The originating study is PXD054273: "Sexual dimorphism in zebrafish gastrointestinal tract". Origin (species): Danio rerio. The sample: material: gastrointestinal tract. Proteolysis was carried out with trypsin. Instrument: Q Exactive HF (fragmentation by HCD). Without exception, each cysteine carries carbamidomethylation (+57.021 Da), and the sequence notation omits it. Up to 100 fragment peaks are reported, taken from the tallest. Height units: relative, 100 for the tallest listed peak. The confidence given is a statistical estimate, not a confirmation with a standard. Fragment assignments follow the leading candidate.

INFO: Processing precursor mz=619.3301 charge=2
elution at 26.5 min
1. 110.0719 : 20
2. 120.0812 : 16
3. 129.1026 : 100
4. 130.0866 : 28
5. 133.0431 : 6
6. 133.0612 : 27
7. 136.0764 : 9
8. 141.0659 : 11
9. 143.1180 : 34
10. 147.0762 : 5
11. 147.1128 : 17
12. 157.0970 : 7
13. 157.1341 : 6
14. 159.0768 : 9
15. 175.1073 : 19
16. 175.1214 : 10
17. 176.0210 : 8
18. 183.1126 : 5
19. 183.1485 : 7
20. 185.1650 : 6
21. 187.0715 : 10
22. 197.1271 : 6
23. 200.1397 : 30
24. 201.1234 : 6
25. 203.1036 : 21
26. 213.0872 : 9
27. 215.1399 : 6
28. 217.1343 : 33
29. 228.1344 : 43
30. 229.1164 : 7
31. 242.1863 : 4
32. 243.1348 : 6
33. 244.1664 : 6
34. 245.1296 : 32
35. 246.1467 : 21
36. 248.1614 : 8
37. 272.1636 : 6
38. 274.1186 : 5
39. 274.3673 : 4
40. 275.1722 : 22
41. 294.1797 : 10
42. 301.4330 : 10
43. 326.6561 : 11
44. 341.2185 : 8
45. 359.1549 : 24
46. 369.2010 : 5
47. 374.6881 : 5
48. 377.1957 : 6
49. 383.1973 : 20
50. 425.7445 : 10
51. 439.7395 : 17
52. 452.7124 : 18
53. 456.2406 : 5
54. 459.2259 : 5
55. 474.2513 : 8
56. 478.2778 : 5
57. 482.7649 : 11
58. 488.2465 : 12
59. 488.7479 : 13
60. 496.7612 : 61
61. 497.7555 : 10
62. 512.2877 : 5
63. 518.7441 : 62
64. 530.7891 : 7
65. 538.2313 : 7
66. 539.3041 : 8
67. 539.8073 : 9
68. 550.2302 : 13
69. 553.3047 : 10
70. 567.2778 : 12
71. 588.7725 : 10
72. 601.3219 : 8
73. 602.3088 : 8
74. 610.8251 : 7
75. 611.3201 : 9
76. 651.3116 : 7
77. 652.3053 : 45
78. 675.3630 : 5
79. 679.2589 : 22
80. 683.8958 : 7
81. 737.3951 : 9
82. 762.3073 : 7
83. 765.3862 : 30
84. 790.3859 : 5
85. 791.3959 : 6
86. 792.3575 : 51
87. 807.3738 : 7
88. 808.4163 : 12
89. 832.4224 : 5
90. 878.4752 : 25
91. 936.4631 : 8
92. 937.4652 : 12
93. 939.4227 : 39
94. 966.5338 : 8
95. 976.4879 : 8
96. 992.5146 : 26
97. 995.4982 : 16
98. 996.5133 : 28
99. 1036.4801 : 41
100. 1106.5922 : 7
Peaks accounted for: 110.07 imm(H); 133.06 y1; 228.13 y2-18; 229.12 y2-17; 246.15 y2; 326.66 b6^2; 341.22 internal IIN; 374.69 b7-17^2; 383.20 b7^2; 439.74 b8^2; 456.24 y4-17; 478.28 internal HIIN; 488.25 b9-17^2; 488.75 b9-17^2 13C; 496.76 b9^2; 553.30 b10^2; 610.83 precursor-17^2; 652.31 b6; 737.40 a7; 765.39 b7; 878.48 b8; 992.51 b9
Assignment: KVDDGHIININ [secure]
Modified residues: none
Elemental formula: C53H88N16O18
Calculated monoisotopic mass: 1236.6463 Da
Intensity explained: 28%
Bonds covered: 5 of 10
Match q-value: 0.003
Source protein: Dehydrogenase/reductase SDR family member 11 (dhrs11b.2, F1QDB3)
Specificity: one end was not made by the enzyme
Order not fixed by the main ion series: K1-H6